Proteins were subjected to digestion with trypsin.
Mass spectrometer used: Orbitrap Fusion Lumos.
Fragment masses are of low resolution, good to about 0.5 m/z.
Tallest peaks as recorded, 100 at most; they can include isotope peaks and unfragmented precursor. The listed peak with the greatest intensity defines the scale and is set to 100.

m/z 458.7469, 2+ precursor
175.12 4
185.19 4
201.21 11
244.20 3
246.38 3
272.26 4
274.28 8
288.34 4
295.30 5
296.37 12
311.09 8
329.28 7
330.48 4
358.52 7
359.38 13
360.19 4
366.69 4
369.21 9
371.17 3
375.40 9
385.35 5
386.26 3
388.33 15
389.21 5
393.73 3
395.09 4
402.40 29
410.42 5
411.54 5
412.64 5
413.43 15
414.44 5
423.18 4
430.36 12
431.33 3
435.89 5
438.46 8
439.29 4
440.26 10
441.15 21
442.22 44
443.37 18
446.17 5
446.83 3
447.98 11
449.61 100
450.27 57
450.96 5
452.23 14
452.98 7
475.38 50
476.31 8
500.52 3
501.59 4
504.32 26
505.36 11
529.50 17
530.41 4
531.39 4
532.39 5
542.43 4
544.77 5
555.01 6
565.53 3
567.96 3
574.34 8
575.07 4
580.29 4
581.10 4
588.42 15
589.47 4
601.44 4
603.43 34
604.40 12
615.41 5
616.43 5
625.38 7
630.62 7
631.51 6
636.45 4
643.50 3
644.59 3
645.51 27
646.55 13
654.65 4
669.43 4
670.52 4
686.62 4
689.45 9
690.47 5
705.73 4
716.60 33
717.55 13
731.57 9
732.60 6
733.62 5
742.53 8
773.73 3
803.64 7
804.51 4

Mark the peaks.
y1 = 175.12, b2 = 185.19, a3 = 244.20, b3 = 272.26, y2 = 274.28, b4 = 329.28, y3 = 388.33, y3 isotope = 389.21, y8++ = 402.40, b5 = 442.22, b5 isotope = 443.37, p-H2O++ = 449.61, y4 = 475.38, y4 isotope = 476.31, b6 = 529.50, b6 isotope = 530.41, y5 = 588.42, y5 isotope = 589.47, b7-H2O = 625.38, y6 = 645.51, y6 isotope = 646.55, b8 = 742.53

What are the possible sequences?
[+42.0106]-AASGISNVR - secure, 99%

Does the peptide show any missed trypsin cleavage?
Zero missed sites.

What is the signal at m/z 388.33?
That peak, m/z 388.33, is y3: the last 3 residues (NVR), charge 1+.

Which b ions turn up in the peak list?
b2, b3, b4, b5, b6 and b8.